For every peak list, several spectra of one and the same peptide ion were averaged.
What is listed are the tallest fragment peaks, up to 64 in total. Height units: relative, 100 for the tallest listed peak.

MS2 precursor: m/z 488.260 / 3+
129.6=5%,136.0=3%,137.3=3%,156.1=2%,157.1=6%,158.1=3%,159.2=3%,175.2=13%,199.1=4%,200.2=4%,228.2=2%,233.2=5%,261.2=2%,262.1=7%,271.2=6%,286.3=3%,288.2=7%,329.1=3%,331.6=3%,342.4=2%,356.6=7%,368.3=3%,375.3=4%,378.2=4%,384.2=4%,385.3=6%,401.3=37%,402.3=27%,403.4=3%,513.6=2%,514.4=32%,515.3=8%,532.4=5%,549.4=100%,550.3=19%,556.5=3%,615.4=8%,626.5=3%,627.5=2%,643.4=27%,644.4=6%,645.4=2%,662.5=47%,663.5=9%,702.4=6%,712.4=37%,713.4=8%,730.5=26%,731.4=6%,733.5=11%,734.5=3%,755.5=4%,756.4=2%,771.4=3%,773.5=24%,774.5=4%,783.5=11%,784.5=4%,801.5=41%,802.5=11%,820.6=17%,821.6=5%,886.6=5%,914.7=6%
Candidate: REDLESAIFNLR (0.99)
Mods: none; Molecular formula: C63H103N19O21; Explained intensity: 79%; Bonds covered: 9 of 11; Residues whose order the peaks leave open: R1-E2, D3-L4
Peaks accounted for: 175.2 is y1 | 288.2 is y2 | 402.3 is y3 | 549.4 is y4 | 662.5 is y5 | 733.5 is y6 | 820.6 is y7 | 286.3 is b2 | 514.4 is b4 | 643.4 is b5 | 730.5 is b6 | 801.5 is b7 | 914.7 is b8 | 385.3 is y3-17 | 712.4 is b6-18 | 783.5 is b7-18 | 773.5 is a7 | 401.3 is b3 or b7^2+ | 403.4 is y3 M+1 | 515.3 is b4 M+1 | 550.3 is y4 M+1 | 644.4 is b5 M+1 | 663.5 is y5 M+1 | 731.4 is b6 M+1 | 734.5 is y6 M+1 | 784.5 is b7-18 M+1 | 802.5 is b7 M+1 | 821.6 is y7 M+1

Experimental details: Species sampled: Zea mays. For these spectra the fragmentation method was HCD. Fragment masses are of low resolution, good to about 0.5 m/z.